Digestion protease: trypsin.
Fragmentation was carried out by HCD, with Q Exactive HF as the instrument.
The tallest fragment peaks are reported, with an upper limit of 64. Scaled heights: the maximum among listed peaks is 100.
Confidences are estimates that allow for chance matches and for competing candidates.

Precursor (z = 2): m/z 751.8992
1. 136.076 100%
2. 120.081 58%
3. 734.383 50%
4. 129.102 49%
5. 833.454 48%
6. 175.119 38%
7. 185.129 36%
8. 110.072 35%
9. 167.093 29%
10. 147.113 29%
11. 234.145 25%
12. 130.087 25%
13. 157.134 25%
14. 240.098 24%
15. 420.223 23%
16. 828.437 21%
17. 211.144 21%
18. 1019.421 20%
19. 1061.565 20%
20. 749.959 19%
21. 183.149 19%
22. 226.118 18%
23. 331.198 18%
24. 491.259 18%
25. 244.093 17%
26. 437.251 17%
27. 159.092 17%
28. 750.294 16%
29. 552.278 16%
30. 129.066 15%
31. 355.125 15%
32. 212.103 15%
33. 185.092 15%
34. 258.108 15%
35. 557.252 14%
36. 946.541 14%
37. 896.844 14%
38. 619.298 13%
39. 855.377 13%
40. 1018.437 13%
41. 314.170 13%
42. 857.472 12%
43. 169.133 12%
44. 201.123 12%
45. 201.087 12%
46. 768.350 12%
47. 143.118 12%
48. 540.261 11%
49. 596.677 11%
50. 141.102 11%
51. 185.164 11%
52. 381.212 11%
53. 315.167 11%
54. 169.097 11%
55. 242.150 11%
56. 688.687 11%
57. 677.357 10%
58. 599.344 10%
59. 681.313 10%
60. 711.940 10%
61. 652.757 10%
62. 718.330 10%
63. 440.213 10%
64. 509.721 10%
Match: LAEQDIVGSVAWSK 99%
Cleavages seen: 11 of 13 | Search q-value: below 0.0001 | Measured neutral mass: 1501.784 Da
Annotated peaks:
- 734.383: y7
- 129.102: y1-H2O
- 833.454: y8
- 185.129: b2
- 147.113: y1
- 234.145: y2
- 130.087: y1-NH3
- 157.134: a2
- 420.223: y3
- 1061.565: y10
- 491.259: y4
- 159.092: imm W
- 557.252: b5
- 946.541: y9
- 314.170: b3
- 315.167: GSVA internal
- 677.357: y6